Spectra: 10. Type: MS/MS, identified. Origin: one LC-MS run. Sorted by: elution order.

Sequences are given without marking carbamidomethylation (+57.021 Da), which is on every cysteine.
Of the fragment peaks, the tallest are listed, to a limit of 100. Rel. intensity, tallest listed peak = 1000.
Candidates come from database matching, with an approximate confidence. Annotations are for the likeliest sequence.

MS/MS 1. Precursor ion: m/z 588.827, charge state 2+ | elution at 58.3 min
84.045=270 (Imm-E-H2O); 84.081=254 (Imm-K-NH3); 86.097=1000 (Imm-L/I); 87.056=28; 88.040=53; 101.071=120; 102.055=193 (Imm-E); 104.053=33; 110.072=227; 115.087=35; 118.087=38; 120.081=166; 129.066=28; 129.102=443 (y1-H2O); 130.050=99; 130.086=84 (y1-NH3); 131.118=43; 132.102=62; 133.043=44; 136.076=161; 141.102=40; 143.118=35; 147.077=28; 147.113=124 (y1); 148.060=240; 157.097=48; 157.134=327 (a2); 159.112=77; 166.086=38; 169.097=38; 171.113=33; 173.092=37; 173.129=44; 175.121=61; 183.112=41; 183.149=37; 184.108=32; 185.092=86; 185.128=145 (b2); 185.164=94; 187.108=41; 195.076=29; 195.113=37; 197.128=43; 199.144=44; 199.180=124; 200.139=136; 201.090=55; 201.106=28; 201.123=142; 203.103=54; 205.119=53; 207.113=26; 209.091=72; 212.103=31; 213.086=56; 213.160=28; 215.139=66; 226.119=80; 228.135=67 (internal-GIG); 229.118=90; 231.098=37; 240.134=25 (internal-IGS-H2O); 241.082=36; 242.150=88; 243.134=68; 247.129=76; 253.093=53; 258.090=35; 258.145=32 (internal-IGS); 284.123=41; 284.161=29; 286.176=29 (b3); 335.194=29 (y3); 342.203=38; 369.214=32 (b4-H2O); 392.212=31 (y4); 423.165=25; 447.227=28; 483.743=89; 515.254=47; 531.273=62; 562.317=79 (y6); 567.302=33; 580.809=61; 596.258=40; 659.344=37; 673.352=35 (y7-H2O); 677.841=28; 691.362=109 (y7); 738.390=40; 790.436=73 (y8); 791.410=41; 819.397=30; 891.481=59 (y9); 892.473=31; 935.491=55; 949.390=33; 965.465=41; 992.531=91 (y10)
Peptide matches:
  AITTVEGIGSTK (confidence 0.98)
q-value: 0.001

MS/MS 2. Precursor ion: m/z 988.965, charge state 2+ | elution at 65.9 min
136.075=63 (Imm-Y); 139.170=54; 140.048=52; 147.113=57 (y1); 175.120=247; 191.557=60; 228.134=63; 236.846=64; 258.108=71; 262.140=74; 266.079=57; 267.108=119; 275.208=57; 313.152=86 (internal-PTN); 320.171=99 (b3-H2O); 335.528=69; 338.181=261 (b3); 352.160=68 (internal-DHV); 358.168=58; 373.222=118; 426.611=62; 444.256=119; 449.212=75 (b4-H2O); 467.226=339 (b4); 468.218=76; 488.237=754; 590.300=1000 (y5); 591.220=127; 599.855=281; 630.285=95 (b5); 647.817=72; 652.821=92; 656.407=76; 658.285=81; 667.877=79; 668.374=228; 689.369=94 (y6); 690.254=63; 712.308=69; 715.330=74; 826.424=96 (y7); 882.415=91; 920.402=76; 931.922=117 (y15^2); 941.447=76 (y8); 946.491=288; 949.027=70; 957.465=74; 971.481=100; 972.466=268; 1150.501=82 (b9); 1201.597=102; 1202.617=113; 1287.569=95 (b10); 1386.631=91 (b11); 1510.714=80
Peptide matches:
  ISHEYYELDHVPTNMK isolated at M+1 (confidence 0.99)
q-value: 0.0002

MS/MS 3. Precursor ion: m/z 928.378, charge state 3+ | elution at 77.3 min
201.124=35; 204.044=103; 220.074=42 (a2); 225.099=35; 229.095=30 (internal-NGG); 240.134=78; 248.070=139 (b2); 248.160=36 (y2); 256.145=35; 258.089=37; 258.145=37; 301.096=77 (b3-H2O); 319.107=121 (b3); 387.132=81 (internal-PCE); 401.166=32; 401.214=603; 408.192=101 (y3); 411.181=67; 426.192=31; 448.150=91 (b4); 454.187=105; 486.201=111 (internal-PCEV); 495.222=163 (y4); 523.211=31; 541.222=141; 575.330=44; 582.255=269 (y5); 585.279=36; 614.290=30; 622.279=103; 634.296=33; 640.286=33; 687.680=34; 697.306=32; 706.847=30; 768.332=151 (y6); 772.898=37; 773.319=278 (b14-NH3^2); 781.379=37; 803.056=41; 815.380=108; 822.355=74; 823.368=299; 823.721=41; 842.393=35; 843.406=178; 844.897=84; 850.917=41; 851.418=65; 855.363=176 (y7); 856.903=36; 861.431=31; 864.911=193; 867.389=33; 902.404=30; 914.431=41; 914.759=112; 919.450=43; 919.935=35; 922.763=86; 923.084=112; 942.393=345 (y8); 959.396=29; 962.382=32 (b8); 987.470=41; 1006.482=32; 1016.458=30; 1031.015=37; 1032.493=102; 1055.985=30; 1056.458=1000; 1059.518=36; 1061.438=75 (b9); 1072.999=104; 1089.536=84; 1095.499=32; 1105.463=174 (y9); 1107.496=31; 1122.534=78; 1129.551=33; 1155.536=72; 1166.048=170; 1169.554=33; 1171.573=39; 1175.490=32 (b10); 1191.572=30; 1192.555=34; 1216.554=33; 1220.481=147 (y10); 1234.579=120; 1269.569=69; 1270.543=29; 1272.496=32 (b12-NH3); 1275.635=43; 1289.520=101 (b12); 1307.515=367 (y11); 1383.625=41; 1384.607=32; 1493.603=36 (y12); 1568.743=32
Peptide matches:
  CSAEKPCEVNGGWSDYSSWSSCTK isolated at M+1 (confidence 0.98)
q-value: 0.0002

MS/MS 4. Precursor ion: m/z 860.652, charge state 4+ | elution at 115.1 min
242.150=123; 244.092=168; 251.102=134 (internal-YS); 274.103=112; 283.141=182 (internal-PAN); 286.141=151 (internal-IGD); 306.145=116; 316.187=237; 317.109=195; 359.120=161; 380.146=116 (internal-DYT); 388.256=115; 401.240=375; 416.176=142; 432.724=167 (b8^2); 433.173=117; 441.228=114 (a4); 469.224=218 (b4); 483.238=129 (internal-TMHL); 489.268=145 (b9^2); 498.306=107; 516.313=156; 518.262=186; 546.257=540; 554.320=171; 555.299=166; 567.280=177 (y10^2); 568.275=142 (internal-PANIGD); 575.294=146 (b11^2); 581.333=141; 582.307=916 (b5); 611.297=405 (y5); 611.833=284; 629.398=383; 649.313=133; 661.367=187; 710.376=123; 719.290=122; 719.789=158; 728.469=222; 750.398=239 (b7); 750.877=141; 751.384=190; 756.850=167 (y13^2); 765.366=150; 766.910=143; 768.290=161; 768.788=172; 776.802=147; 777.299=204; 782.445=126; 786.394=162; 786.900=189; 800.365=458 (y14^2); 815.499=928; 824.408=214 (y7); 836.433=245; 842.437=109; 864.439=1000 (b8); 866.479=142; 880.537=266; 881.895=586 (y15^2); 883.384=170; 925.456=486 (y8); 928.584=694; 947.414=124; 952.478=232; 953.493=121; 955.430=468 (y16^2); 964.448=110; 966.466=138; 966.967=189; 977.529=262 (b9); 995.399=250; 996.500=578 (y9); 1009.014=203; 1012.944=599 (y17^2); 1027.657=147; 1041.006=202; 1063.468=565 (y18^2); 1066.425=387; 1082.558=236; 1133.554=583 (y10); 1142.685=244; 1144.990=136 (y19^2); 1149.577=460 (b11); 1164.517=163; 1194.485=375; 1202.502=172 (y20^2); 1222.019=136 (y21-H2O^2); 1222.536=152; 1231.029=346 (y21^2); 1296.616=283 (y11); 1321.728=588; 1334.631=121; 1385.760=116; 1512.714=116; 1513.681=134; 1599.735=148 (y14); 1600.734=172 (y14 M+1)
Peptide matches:
  VTMHLPANIGDYTDFYSSEYHATNVGTMFR isolated at M+2 (confidence 0.90)
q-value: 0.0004

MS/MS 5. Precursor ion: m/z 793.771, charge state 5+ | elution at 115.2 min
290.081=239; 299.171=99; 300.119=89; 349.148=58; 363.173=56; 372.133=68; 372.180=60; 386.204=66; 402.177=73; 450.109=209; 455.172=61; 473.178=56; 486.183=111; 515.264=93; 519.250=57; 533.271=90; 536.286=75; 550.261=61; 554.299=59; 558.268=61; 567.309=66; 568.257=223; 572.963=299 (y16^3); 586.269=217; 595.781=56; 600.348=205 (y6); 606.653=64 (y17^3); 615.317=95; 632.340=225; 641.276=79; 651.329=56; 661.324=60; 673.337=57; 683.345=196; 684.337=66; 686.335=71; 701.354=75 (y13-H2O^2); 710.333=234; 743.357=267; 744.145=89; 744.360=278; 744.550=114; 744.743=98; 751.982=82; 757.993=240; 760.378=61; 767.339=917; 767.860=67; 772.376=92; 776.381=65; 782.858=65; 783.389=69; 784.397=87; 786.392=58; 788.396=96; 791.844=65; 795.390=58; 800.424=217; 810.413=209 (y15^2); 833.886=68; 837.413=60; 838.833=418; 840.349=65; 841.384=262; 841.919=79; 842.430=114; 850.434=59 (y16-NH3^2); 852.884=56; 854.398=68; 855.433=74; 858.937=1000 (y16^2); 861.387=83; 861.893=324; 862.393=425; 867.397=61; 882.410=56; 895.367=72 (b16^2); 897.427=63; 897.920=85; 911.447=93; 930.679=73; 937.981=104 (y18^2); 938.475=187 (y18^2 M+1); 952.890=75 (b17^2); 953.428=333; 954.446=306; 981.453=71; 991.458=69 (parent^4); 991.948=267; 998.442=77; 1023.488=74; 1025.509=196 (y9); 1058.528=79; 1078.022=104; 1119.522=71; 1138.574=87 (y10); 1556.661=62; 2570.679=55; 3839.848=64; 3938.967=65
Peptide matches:
  LDPSDADFVDVMHTDMDLAGTPTVSGHIDFYPNGGKK isolated at M+2 (confidence 0.90)
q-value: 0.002

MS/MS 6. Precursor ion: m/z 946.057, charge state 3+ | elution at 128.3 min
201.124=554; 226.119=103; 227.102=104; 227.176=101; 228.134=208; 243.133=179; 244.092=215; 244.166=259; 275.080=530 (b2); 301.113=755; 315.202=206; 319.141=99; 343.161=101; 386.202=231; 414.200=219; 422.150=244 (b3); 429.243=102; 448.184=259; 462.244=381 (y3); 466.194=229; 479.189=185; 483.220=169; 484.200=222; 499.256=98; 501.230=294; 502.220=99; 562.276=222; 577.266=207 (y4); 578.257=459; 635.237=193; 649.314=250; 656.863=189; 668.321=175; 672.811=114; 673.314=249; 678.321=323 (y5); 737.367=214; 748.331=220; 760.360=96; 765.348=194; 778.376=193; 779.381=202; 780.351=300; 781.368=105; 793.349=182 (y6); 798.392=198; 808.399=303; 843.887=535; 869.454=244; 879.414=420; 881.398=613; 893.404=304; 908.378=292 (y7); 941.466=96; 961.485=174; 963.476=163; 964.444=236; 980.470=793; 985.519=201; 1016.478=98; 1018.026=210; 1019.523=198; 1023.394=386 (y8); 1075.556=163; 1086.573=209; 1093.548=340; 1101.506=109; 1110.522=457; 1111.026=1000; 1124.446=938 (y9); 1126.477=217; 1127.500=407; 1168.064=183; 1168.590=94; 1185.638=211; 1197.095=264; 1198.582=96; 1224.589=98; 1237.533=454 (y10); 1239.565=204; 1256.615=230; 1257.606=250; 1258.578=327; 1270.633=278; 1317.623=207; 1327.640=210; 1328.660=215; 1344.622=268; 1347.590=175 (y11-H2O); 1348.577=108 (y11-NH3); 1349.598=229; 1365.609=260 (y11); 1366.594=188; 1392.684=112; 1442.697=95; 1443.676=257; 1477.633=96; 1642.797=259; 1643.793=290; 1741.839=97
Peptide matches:
  CNFETDLCNWQQLTDDDTDWTR isolated at M+3 (confidence 0.95)
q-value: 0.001

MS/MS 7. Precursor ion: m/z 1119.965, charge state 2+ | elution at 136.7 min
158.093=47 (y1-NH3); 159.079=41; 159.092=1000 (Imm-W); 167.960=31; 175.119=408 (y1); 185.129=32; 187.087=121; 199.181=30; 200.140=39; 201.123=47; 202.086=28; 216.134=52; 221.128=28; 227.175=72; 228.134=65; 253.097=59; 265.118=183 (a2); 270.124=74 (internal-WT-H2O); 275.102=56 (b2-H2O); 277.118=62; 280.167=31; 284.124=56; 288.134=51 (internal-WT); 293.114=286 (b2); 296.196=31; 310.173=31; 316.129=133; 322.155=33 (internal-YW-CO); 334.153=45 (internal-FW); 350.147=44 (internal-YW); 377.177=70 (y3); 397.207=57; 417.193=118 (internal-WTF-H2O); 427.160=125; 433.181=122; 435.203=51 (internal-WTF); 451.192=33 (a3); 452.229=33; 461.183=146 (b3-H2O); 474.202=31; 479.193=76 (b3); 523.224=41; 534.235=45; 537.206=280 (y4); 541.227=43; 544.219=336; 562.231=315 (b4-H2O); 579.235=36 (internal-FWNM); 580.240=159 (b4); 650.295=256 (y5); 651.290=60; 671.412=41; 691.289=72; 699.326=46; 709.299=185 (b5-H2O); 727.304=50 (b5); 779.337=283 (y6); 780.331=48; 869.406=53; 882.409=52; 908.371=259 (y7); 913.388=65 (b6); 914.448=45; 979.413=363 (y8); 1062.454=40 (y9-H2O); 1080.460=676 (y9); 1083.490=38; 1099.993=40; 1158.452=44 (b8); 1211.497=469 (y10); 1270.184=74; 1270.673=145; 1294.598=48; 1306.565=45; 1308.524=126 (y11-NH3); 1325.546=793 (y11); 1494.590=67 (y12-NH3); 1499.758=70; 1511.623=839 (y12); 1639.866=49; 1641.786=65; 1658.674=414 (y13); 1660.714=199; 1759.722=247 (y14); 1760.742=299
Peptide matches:
  EYWTFWNMTAEELCSDR isolated at M+1 (confidence 0.99)
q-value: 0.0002

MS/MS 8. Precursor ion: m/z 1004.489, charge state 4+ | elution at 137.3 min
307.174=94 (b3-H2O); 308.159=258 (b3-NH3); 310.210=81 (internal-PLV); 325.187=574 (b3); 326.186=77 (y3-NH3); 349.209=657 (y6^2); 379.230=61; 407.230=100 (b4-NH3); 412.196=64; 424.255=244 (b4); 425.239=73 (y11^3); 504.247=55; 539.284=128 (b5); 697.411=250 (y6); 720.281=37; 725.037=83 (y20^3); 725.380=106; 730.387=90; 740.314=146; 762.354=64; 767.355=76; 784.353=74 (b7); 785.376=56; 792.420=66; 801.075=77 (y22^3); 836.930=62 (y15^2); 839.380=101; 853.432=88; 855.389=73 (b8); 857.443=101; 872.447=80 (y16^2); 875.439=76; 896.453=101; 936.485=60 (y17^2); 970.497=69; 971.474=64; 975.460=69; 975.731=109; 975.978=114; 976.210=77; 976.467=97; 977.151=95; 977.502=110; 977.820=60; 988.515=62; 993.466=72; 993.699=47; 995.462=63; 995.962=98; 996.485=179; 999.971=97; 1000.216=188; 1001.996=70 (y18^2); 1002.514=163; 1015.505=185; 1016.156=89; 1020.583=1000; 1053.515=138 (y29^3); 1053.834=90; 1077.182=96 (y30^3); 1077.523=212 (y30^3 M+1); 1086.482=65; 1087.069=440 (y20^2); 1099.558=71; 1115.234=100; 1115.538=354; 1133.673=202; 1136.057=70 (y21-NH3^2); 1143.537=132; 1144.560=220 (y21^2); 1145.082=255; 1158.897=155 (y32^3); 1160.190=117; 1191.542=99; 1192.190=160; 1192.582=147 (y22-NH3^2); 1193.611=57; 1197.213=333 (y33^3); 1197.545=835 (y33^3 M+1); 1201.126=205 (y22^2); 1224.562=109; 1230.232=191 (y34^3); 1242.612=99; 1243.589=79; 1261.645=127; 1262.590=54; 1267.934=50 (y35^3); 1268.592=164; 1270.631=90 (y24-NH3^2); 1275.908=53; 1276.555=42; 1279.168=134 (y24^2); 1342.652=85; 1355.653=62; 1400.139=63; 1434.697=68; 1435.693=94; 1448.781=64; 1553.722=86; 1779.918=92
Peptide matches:
  NPLVDMNADDNQEGVLDGLMQALQTGSAFRDPTRPAR isolated at M+2 (confidence 0.85)
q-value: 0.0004

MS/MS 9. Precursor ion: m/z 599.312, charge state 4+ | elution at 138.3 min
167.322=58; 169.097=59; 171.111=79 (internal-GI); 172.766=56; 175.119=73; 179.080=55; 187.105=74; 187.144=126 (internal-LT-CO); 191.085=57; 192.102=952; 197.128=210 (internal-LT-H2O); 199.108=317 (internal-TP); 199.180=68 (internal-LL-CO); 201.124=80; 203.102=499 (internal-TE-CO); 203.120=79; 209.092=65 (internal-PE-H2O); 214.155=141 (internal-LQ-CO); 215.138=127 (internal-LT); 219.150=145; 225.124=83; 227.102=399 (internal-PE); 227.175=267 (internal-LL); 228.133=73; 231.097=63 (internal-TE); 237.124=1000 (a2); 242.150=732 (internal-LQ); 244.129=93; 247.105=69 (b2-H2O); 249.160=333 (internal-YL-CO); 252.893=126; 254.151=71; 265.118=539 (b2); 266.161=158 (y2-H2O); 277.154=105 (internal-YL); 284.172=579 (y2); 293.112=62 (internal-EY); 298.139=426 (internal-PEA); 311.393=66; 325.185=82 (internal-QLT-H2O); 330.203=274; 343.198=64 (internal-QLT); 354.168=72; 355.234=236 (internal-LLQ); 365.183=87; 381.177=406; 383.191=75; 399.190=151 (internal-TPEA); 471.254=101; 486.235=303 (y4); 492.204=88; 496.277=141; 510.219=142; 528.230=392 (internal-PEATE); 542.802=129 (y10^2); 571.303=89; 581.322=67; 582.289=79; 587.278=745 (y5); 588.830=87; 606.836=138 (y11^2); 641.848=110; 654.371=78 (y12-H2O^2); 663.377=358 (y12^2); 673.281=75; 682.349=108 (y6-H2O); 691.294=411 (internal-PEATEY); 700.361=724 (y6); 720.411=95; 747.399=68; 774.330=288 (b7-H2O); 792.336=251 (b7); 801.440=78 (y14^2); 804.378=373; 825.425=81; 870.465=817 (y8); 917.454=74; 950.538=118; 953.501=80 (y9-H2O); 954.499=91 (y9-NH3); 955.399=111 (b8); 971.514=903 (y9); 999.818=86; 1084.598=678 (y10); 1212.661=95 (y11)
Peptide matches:
  YTPEATEYLLQLTGILTSDHK isolated at M+1 (confidence 0.99)
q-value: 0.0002

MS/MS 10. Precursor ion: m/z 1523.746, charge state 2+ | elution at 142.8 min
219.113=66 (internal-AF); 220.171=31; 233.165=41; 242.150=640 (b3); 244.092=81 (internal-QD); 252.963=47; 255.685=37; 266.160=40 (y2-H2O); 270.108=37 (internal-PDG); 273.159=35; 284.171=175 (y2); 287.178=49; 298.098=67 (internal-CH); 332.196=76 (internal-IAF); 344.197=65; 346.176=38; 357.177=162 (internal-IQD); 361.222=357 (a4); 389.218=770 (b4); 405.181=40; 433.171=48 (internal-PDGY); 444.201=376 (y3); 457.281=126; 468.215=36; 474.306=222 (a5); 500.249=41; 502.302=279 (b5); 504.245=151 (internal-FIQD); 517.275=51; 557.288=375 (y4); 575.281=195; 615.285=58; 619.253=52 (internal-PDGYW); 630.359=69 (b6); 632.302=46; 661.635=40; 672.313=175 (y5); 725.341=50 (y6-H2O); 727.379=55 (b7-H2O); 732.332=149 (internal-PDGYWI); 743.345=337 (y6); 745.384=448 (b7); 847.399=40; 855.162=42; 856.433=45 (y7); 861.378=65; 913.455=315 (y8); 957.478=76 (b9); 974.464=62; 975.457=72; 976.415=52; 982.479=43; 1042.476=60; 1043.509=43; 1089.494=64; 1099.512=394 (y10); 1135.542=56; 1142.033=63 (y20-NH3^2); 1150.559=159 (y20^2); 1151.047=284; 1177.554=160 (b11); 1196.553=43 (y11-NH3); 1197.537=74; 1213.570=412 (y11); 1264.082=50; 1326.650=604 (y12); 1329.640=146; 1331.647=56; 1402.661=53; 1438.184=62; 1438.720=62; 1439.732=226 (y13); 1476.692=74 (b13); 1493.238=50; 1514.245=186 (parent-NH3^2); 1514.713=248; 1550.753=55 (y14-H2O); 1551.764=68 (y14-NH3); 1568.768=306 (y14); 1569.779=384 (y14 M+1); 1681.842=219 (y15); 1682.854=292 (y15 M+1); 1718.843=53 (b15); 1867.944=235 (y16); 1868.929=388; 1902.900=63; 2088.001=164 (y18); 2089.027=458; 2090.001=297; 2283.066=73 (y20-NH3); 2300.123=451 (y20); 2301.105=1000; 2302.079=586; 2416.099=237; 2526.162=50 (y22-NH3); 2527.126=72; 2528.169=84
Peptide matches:
  GIAFIQDPDGYWIEILNGEGIADICHK isolated at M+2 (confidence 0.99)
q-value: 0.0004

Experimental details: The sample was obtained from Nematostella vectensis. Peptides were generated by digestion with trypsin. The peptide ions were fragmented by HCD; the mass spectrometer was Q Exactive.